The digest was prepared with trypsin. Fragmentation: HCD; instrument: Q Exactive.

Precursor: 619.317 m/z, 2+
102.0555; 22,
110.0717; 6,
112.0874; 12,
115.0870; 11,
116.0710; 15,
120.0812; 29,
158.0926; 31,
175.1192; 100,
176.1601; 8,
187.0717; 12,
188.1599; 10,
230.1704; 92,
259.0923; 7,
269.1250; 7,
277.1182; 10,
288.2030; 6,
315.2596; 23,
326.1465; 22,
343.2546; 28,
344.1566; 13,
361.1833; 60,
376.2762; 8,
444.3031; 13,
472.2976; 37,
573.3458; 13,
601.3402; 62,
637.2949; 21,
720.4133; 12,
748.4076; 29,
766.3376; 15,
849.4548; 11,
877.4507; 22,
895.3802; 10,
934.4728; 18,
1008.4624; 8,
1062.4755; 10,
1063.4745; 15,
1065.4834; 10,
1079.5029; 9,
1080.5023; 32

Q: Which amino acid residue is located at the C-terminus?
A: R, arginine.

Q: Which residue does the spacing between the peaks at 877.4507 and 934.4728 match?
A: The distance between the peaks is 57.0221, which fits the residue mass of glycine (G), 57.0215.

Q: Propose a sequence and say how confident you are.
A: (tmt)-LEEFEGER, 0.99

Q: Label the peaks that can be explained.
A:
* 175.1192 = y1
* 230.1704 = cleaved tag
* 601.3402 = b3
* 361.1833 = y3
* 472.2976 = b2
* 158.0926 = y1-NH3
* 120.0812 = imm. F
* 748.4076 = b4
* 343.2546 = b1
* 315.2596 = a1
* 102.0555 = imm. E
* 877.4507 = b5
* 637.2949 = y5
* 934.4728 = b6
* 766.3376 = y6
* 444.3031 = a2
* 573.3458 = a3
* 344.1566 = y3-NH3
* 187.0717 = int. EG
* 720.4133 = a4
* 112.0874 = imm. R-NH3
* 849.4548 = a5
* 895.3802 = y7
* 277.1182 = int. EF
* 259.0923 = int. EE

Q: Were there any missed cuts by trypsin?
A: Zero.

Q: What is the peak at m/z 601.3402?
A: The annotation at m/z 601.3402 is b3, which stands for the first 3 residues (LEE), charge 1+.

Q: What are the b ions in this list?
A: b1, b2, b3, b4, b5 and b6.